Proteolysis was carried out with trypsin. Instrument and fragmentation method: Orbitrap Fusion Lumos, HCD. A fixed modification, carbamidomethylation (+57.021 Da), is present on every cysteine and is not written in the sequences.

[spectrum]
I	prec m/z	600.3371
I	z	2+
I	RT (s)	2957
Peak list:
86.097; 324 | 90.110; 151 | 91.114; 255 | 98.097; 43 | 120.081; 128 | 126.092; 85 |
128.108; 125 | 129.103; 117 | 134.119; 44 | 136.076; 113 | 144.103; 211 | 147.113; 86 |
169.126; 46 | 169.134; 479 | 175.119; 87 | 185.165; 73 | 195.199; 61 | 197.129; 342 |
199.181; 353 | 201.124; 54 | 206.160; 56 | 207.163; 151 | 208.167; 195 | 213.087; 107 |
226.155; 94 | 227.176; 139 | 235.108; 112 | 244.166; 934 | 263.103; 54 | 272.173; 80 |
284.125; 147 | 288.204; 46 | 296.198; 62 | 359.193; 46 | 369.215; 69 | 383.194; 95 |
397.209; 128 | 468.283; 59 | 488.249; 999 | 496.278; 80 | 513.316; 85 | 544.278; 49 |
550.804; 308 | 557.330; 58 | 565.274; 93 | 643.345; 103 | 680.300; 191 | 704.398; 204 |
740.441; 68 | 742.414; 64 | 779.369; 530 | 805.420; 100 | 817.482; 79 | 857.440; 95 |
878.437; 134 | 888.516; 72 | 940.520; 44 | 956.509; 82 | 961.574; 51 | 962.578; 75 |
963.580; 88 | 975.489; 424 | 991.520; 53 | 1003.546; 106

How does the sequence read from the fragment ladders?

Since the precursor at m/z 600.3371 has charge 2+, its neutral mass is 1198.660 Da.

y ladder, starting at 19.018 for water plus a proton, read from the C-terminus:
y1 147.113: +128.095 = K
y2 244.166: +97.053 = P
y3 359.193: +115.027 = D
y5 557.330: +198.137 = maybe V + V
y6 704.398: +147.068 = F
y7 817.482: +113.084 = L/I
y8 888.516: +71.034 = A
y9 1003.546: +115.030 = D
Going from the last y ion to the whole peptide (MH+): 196.12 = maybe P + V; order not shown

b series, N-terminal end first, starting from the mass of a proton (1.007):
b2 197.129: +196.122 = maybe P + V; order not shown
b? 383.194: +186.065 = maybe W, or A + D, or E + G; order not shown
b? 496.278: +113.084 = L/I
b? 643.345: +147.067 = F
b? 742.414: +99.069 = V
b? 956.509: +214.095 = maybe D + V; order not shown
(MH+ - H2O) less the final b ion: 225.15 = maybe K + P; order not shown

Between the cleavages of b 742.414 and y 359.193, by the precursor mass: 99.07 = V

The steps fix [196.122 Da]DALFVVDPK, where a mass stands for residues that they leave open. Any L could be I.

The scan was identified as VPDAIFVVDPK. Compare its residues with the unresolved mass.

The gap of 196.122 is VP, calculated 196.121.
Total: 1198.660 Da calculated, 1198.660 Da from the precursor.

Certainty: 99%
Interpreted peaks: [(86.10, "immonium L/I"), (120.08, "immonium F"), (129.10, "y1-H2O"), (147.11, "y1"), (169.13, "a2"), (197.13, "b2"), (226.16, "y2-H2O"), (244.17, "y2"), (284.13, "PDA internal"), (359.19, "y3"), (383.19, "b4"), (397.21, "PDAI internal"), (468.28, "a5"), (496.28, "b5"), (544.28, "PDAIF internal"), (550.80, "y10^2"), (557.33, "y5"), (643.35, "b6"), (704.40, "y6"), (742.41, "b7"), (817.48, "y7"), (888.52, "y8"), (956.51, "b9"), (1003.55, "y9")]